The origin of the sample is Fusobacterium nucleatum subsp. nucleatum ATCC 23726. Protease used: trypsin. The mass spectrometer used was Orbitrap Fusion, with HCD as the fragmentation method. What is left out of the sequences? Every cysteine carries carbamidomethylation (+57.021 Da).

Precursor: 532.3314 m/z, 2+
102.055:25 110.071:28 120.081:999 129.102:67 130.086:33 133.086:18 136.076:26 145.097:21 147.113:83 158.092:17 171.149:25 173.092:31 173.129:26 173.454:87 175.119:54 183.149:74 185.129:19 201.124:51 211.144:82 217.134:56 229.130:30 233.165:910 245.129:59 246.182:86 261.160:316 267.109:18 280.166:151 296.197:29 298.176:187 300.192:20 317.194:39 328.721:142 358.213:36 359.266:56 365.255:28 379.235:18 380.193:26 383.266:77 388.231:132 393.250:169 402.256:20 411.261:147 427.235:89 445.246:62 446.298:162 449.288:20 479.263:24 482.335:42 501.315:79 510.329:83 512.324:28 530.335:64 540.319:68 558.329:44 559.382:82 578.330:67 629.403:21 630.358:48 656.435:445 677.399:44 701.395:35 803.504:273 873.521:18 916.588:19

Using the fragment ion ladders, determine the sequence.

Precursor at m/z 532.3314 and 2+, hence neutral mass 1062.648 Da.

Reading from the C-terminal end, the y series starts at water plus a proton (19.018):
y1 147.113: +128.095 = K
y2 246.182: +99.069 = V
y3 359.266: +113.084 = L/I
y4 446.298: +87.032 = S
y5 559.382: +113.084 = L/I
y6 656.435: +97.053 = P
y7 803.504: +147.069 = F
y8 916.588: +113.084 = L/I
How far from the last y ion to MH+? 147.07 = F

Matched peptide: FLFPLSIVK. Calculated mass: 1062.648 Da. Caveat: nothing in these steps tells L from I.

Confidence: very high
Fragment annotation: 147.113 = y1; 246.182 = y2; 359.266 = y3; 446.298 = y4; 559.382 = y5; 656.435 = y6; 328.721 = y6^2+; 803.504 = y7; 402.256 = y7^2+; 916.588 = y8; 261.160 = b2; 129.102 = y1-18; 130.086 = y1-17; 393.250 = y7-18^2+; 233.165 = a2; 173.129 = int LS-28; 183.149 = int PL-28; 201.124 = int LS; 211.144 = int PL; 217.134 = int FP-28; 245.129 = int FP; 280.166 = int PLS-18; 298.176 = int PLS; 300.192 = int SIV; 358.213 = int LFP; 411.261 = int PLSI; 445.246 = int FPLS; 510.329 = int PLSIV; 120.081 = imm F